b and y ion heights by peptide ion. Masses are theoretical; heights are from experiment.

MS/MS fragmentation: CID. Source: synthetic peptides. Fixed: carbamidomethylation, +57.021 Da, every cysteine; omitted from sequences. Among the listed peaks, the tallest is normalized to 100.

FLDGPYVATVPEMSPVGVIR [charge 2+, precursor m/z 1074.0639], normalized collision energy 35
m/z: 376.187 Int.: 1 <b3+>
m/z: 387.271 Int.: 1 <y3+>
m/z: 433.208 Int.: 1 <b4+>
m/z: 444.293 Int.: 1 <y4+>
m/z: 530.261 Int.: 1 <b5+>
m/z: 543.361 Int.: 1 <y5+>
m/z: 592.329 Int.: 1 <y11++>
m/z: 640.414 Int.: 4 <y6+>
m/z: 678.371 Int.: 1 <y13++>
m/z: 693.324 Int.: 1 <b6+>
m/z: 727.446 Int.: 5 <y7+>
m/z: 727.905 Int.: 5 <y14++>
m/z: 792.393 Int.: 7 <b7+>
m/z: 809.437 Int.: 1 <y15++>
m/z: 858.487 Int.: 6 <y8+>
m/z: 863.430 Int.: 5 <b8+>
m/z: 886.474 Int.: 2 <y17++>
m/z: 943.988 Int.: 1 <y18++>
m/z: 964.477 Int.: 5 <b9+>
m/z: 987.529 Int.: 2 <y9+>
m/z: 1000.530 Int.: 1 <y19++>
m/z: 1063.546 Int.: 12 <b10+>
m/z: 1084.582 Int.: 100 <y10+>
m/z: 1160.599 Int.: 1 <b11+>
m/z: 1183.650 Int.: 11 <y11+>
m/z: 1284.698 Int.: 14 <y12+>
m/z: 1289.641 Int.: 1 <b12+>
m/z: 1355.735 Int.: 22 <y13+>
m/z: 1420.682 Int.: 1 <b13+>
m/z: 1454.804 Int.: 3 <y14+>
m/z: 1507.714 Int.: 1 <b14+>
m/z: 1604.766 Int.: 1 <b15+>
m/z: 1617.867 Int.: 1 <y15+>
m/z: 1703.835 Int.: 1 <b16+>
m/z: 1714.920 Int.: 1 <y16+>
m/z: 1760.856 Int.: 1 <b17+>
m/z: 1771.941 Int.: 1 <y17+>
m/z: 1859.925 Int.: 1 <b18+>
m/z: 1886.968 Int.: 1 <y18+>
m/z: 1973.009 Int.: 1 <b19+>

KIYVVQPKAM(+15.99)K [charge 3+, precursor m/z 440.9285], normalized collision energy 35
m/z: 147.113 Int.: 1 <y1+>
m/z: 147.578 Int.: 1 <y2++>
m/z: 183.096 Int.: 2 <y3++>
m/z: 203.128 Int.: 1 <b3++>
m/z: 242.186 Int.: 3 <b2+>
m/z: 247.144 Int.: 1 <y4++>
m/z: 294.148 Int.: 1 <y2+>
m/z: 295.670 Int.: 7 <y5++>
m/z: 302.197 Int.: 1 <b5++>
m/z: 365.185 Int.: 3 <y3+>
m/z: 366.226 Int.: 1 <b6++>
m/z: 405.250 Int.: 2 <b3+>
m/z: 458.768 Int.: 11 <y8++>
m/z: 478.800 Int.: 1 <b8++>
m/z: 493.280 Int.: 1 <y4+>
m/z: 504.318 Int.: 7 <b4+>
m/z: 514.319 Int.: 1 <b9++>
m/z: 540.299 Int.: 100 <y9++>
m/z: 587.836 Int.: 3 <b10++>
m/z: 590.333 Int.: 26 <y5+>
m/z: 596.842 Int.: 92 <y10++>
m/z: 603.386 Int.: 9 <b5+>
m/z: 718.392 Int.: 3 <y6+>
m/z: 731.445 Int.: 2 <b6+>
m/z: 817.460 Int.: 6 <y7+>
m/z: 828.498 Int.: 1 <b7+>
m/z: 916.528 Int.: 2 <y8+>
m/z: 956.593 Int.: 1 <b8+>
m/z: 1027.630 Int.: 1 <b9+>
m/z: 1079.592 Int.: 1 <y9+>

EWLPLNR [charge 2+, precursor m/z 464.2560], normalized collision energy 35
m/z: 175.119 Int.: 1 <y1+>
m/z: 250.153 Int.: 6 <y4++>
m/z: 289.162 Int.: 3 <y2+>
m/z: 306.695 Int.: 7 <y5++>
m/z: 316.129 Int.: 3 <b2+>
m/z: 402.246 Int.: 4 <y3+>
m/z: 429.213 Int.: 5 <b3+>
m/z: 499.299 Int.: 100 <y4+>
m/z: 526.266 Int.: 1 <b4+>
m/z: 612.383 Int.: 8 <y5+>
m/z: 639.350 Int.: 1 <b5+>
m/z: 753.393 Int.: 1 <b6+>

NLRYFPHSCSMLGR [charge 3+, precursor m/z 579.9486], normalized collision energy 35
m/z: 173.116 Int.: 1 <y3++>
m/z: 175.119 Int.: 4 <y1+>
m/z: 192.621 Int.: 1 <b3++>
m/z: 228.134 Int.: 2 <b2+>
m/z: 232.140 Int.: 5 <y2+>
m/z: 238.636 Int.: 1 <y4++>
m/z: 274.153 Int.: 1 <b4++>
m/z: 282.152 Int.: 1 <y5++>
m/z: 345.224 Int.: 5 <y3+>
m/z: 347.687 Int.: 4 <b5++>
m/z: 362.167 Int.: 1 <y6++>
m/z: 384.235 Int.: 6 <b3+>
m/z: 396.214 Int.: 16 <b6++>
m/z: 405.683 Int.: 3 <y7++>
m/z: 464.743 Int.: 32 <b7++>
m/z: 474.213 Int.: 9 <y8++>
m/z: 476.265 Int.: 12 <y4+>
m/z: 508.259 Int.: 21 <b8++>
m/z: 522.739 Int.: 21 <y9++>
m/z: 547.299 Int.: 85 <b4+>
m/z: 563.297 Int.: 34 <y5+>
m/z: 588.274 Int.: 4 <b9++>
m/z: 596.273 Int.: 2 <y10++>
m/z: 631.790 Int.: 6 <b10++>
m/z: 677.805 Int.: 9 <y11++>
m/z: 694.367 Int.: 52 <b5+>
m/z: 697.311 Int.: 7 <b11++>
m/z: 723.328 Int.: 39 <y6+>
m/z: 753.853 Int.: 8 <b12++>
m/z: 755.856 Int.: 4 <y12++>
m/z: 782.363 Int.: 8 <b13++>
m/z: 791.420 Int.: 10 <b6+>
m/z: 810.360 Int.: 100 <y7+>
m/z: 812.398 Int.: 12 <y13++>
m/z: 928.479 Int.: 10 <b7+>
m/z: 947.419 Int.: 8 <y8+>
m/z: 1015.511 Int.: 1 <b8+>
m/z: 1044.471 Int.: 2 <y9+>
m/z: 1175.542 Int.: 1 <b9+>
m/z: 1393.614 Int.: 1 <b11+>

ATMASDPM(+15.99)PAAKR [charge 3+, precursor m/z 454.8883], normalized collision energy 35
m/z: 152.111 Int.: 1 <y2++>
m/z: 173.092 Int.: 9 <b2+>
m/z: 175.119 Int.: 2 <y1+>
m/z: 223.148 Int.: 1 <y4++>
m/z: 271.674 Int.: 1 <y5++>
m/z: 303.214 Int.: 1 <y2+>
m/z: 304.133 Int.: 4 <b3+>
m/z: 345.192 Int.: 1 <y6++>
m/z: 375.170 Int.: 9 <b4+>
m/z: 393.718 Int.: 45 <y7++>
m/z: 445.288 Int.: 5 <y4+>
m/z: 462.202 Int.: 1 <b5+>
m/z: 494.748 Int.: 38 <y9++>
m/z: 530.266 Int.: 49 <y10++>
m/z: 542.341 Int.: 2 <y5+>
m/z: 577.229 Int.: 3 <b6+>
m/z: 595.786 Int.: 100 <y11++>
m/z: 646.310 Int.: 2 <y12++>
m/z: 674.281 Int.: 1 <b7+>
m/z: 689.376 Int.: 1 <y6+>
m/z: 786.429 Int.: 1 <y7+>
m/z: 989.407 Int.: 1 <b10+>

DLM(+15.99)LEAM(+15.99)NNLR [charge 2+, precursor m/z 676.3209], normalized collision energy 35
m/z: 229.118 Int.: 1 <b2+>
m/z: 288.203 Int.: 8 <y2+>
m/z: 332.166 Int.: 1 <y5++>
m/z: 376.154 Int.: 37 <b3+>
m/z: 402.246 Int.: 12 <y3+>
m/z: 432.206 Int.: 1 <y7++>
m/z: 488.748 Int.: 1 <y8++>
m/z: 489.238 Int.: 19 <b4+>
m/z: 516.289 Int.: 28 <y4+>
m/z: 562.265 Int.: 77 <y9++>
m/z: 618.280 Int.: 55 <b5+>
m/z: 663.324 Int.: 34 <y5+>
m/z: 689.317 Int.: 14 <b6+>
m/z: 734.361 Int.: 100 <y6+>
m/z: 836.353 Int.: 17 <b7+>
m/z: 863.404 Int.: 71 <y7+>
m/z: 950.396 Int.: 6 <b8+>
m/z: 976.488 Int.: 53 <y8+>
m/z: 1064.439 Int.: 7 <b9+>
m/z: 1123.523 Int.: 3 <y9+>
m/z: 1177.523 Int.: 16 <b10+>

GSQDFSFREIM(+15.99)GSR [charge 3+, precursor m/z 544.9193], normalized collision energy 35
m/z: 175.119 Int.: 1 <y1+>
m/z: 233.608 Int.: 1 <y4++>
m/z: 262.151 Int.: 1 <y2+>
m/z: 273.119 Int.: 1 <b3+>
m/z: 290.150 Int.: 1 <y5++>
m/z: 319.172 Int.: 4 <y3+>
m/z: 354.671 Int.: 1 <y6++>
m/z: 388.146 Int.: 7 <b4+>
m/z: 432.721 Int.: 11 <y7++>
m/z: 463.212 Int.: 3 <b8++>
m/z: 466.208 Int.: 16 <y4+>
m/z: 506.256 Int.: 21 <y8++>
m/z: 527.733 Int.: 7 <b9++>
m/z: 535.215 Int.: 10 <b5+>
m/z: 549.772 Int.: 5 <y9++>
m/z: 579.292 Int.: 3 <y5+>
m/z: 584.275 Int.: 9 <b10++>
m/z: 622.247 Int.: 3 <b6+>
m/z: 623.306 Int.: 45 <y10++>
m/z: 657.793 Int.: 5 <b11++>
m/z: 680.819 Int.: 100 <y11++>
m/z: 686.304 Int.: 4 <b12++>
m/z: 708.334 Int.: 4 <y6+>
m/z: 729.820 Int.: 1 <b13++>
m/z: 744.849 Int.: 55 <y12++>
m/z: 769.315 Int.: 1 <b7+>
m/z: 788.365 Int.: 1 <y13++>
m/z: 864.436 Int.: 1 <y7+>
m/z: 925.416 Int.: 1 <b8+>
m/z: 1054.459 Int.: 2 <b9+>
m/z: 1167.543 Int.: 1 <b10+>
m/z: 1245.604 Int.: 1 <y10+>
m/z: 1314.578 Int.: 1 <b11+>

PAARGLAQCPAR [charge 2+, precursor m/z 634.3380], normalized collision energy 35
m/z: 240.134 Int.: 5 <b3+>
m/z: 246.156 Int.: 6 <y2+>
m/z: 343.209 Int.: 15 <y3+>
m/z: 383.222 Int.: 5 <b8++>
m/z: 396.235 Int.: 15 <b4+>
m/z: 408.213 Int.: 2 <y7++>
m/z: 453.257 Int.: 4 <b5+>
m/z: 463.237 Int.: 6 <b9++>
m/z: 503.239 Int.: 86 <y4+>
m/z: 511.764 Int.: 100 <b10++>
m/z: 514.775 Int.: 3 <y9++>
m/z: 547.282 Int.: 27 <b11++>
m/z: 550.293 Int.: 11 <y10++>
m/z: 566.341 Int.: 8 <b6+>
m/z: 585.812 Int.: 12 <y11++>
m/z: 637.378 Int.: 2 <b7+>
m/z: 702.335 Int.: 24 <y6+>
m/z: 765.437 Int.: 22 <b8+>
m/z: 815.419 Int.: 9 <y7+>
m/z: 872.441 Int.: 52 <y8+>
m/z: 925.467 Int.: 26 <b9+>
m/z: 1022.520 Int.: 17 <b10+>
m/z: 1028.542 Int.: 1 <y9+>
m/z: 1093.557 Int.: 28 <b11+>
m/z: 1099.579 Int.: 1 <y10+>
m/z: 1170.616 Int.: 1 <y11+>

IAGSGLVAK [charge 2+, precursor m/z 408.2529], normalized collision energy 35
m/z: 147.113 Int.: 1 <y1+>
m/z: 185.128 Int.: 45 <b2+>
m/z: 218.150 Int.: 2 <y2+>
m/z: 242.150 Int.: 2 <b3+>
m/z: 244.166 Int.: 1 <y5++>
m/z: 287.682 Int.: 1 <y6++>
m/z: 316.192 Int.: 1 <y7++>
m/z: 317.218 Int.: 1 <y3+>
m/z: 329.182 Int.: 2 <b4+>
m/z: 351.711 Int.: 3 <y8++>
m/z: 386.203 Int.: 1 <b5+>
m/z: 430.302 Int.: 1 <y4+>
m/z: 487.324 Int.: 6 <y5+>
m/z: 499.287 Int.: 1 <b6+>
m/z: 574.356 Int.: 5 <y6+>
m/z: 598.356 Int.: 1 <b7+>
m/z: 631.377 Int.: 100 <y7+>
m/z: 669.393 Int.: 1 <b8+>
m/z: 702.414 Int.: 39 <y8+>